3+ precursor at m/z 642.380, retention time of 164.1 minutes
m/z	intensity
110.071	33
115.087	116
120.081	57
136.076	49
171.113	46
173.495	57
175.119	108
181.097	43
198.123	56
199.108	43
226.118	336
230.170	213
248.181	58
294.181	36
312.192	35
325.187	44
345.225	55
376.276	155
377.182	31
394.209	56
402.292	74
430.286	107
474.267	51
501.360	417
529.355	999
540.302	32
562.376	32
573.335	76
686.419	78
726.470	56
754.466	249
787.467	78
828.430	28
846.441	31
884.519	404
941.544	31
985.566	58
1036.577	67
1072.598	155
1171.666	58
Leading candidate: [TMT6plex]-K[Lactyl]VPQVSTPTLVEVAR
Estimated probability: 75%
Measured neutral mass: 1924.118 Da
Fragment matches:
110.071	33	unassigned
115.087	116	unassigned
120.081	57	unassigned
136.076	49	unassigned
171.113	46	internal VA
173.495	57	unassigned
175.119	108	y1+
181.097	43	internal TP-H2O
198.123	56	internal PQ-CO
199.108	43	internal TP
226.118	336	internal PQ
230.170	213	whole tag
248.181	58	unassigned
294.181	36	internal PTL-H2O
312.192	35	internal PTL
325.187	44	internal VPQ
345.225	55	y3+
376.276	155	unassigned
377.182	31	unassigned
394.209	56	unassigned
402.292	74	a1+
430.286	107	b1+
474.267	51	y4+
501.360	417	a2+
529.355	999	b2+
540.302	32	internal PTLVE
562.376	32	unassigned
573.335	76	y5+
686.419	78	y6+
726.470	56	a4+
754.466	249	b4+
787.467	78	y7+
828.430	28	unassigned
846.441	31	unassigned
884.519	404	y8+
941.544	31	unassigned
985.566	58	y9+
1036.577	67	unassigned
1072.598	155	y10+
1171.666	58	y11+

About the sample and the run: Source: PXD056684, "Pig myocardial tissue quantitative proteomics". The material is from Sus scrofa domesticus. The sample: strain: Large White; material: myocardial tissue. The proteins had been digested by trypsin. The spectra come from Orbitrap Fusion, and fragmentation was by HCD.